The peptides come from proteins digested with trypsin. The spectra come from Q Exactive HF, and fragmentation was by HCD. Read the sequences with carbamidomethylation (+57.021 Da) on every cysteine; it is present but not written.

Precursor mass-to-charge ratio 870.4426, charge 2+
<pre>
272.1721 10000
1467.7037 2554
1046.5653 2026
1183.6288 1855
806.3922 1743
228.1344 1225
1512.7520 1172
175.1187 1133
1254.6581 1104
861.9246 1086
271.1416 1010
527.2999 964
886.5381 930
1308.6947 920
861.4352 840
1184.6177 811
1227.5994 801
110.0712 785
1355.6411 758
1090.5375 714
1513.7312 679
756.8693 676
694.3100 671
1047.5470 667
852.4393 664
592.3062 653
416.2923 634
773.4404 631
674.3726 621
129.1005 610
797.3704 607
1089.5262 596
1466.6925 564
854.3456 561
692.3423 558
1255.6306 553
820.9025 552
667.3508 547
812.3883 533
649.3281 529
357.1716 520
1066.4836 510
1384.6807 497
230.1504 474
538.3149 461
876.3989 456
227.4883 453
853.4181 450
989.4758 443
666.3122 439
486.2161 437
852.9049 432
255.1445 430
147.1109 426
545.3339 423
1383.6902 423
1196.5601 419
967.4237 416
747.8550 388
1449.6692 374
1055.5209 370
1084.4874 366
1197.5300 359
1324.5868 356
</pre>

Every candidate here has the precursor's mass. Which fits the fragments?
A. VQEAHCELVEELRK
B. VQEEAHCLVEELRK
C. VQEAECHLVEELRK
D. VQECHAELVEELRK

The answer is VQEEAHCLVEELRK, option B. Count of matched b and y ions: 17 for A, 23 for B, 19 for C and 17 for D.

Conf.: 99%
Ions assigned:
110.0712,immonium H
129.1005,y1-H2O
147.1109,y1
228.1344,b2
357.1716,b3
416.2923,y3
486.2161,b4
545.3339,y4
592.3062,y9^2
666.3122,a6
674.3726,y5
692.3423,y11^2
694.3100,b6
747.8550,y12-H2O^2
756.8693,y12^2
773.4404,y6
797.3704,b13^2
812.3883,y13-NH3^2
820.9025,y13^2
854.3456,b7
861.4352,parent-H2O^2
861.9246,parent-NH3^2
886.5381,y7
967.4237,b8
1046.5653,y8
1066.4836,b9
1183.6288,y9
1254.6581,y10
1324.5868,b11
1383.6902,y11
1512.7520,y12